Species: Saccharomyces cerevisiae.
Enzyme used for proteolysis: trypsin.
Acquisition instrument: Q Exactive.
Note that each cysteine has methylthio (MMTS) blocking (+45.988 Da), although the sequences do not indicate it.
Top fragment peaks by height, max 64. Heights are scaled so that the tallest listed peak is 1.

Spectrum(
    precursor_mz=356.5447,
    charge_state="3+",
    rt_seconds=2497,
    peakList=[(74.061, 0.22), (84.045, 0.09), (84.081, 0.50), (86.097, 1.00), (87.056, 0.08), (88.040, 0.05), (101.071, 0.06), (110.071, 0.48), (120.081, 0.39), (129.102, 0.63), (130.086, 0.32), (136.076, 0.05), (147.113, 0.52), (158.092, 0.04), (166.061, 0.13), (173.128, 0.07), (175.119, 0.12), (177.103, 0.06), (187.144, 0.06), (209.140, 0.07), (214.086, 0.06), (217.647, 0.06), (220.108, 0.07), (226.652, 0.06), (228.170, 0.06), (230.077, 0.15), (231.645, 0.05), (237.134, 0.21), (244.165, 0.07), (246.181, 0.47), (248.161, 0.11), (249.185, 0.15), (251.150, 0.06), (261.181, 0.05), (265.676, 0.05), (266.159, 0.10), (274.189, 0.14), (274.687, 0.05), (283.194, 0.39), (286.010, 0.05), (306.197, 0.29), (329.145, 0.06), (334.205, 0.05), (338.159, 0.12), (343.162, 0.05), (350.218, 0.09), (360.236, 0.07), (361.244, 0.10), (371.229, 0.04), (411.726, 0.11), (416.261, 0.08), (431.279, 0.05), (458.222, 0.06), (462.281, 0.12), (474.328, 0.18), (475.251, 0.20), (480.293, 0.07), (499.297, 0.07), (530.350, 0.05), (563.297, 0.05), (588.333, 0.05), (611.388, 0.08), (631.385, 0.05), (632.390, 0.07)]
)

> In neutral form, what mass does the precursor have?
1066.612 Da, the result of (m/z minus 1.00728) times 3.

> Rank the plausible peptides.
HKLTINDVK (prob. 99%)

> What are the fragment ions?
86.097 → Imm-L/I
129.102 → y1-H2O
147.113 → y1
84.081 → Imm-K-NH3
110.071 → Imm-H
246.181 → y2
130.086 → y1-NH3
74.061 → y1^2
475.251 → y4
462.281 → b4-H2O
411.726 → b7^2
266.159 → b2
87.056 → Imm-N
480.293 → b4
228.170 → y2-H2O
458.222 → y4-NH3
329.145 → internal-NDV
231.645 → b4-H2O^2
588.333 → y5
88.040 → Imm-D
343.162 → internal-IND

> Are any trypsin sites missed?
The peptide has 1, after K2.

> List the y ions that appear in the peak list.
y1, y2, y4 and y5.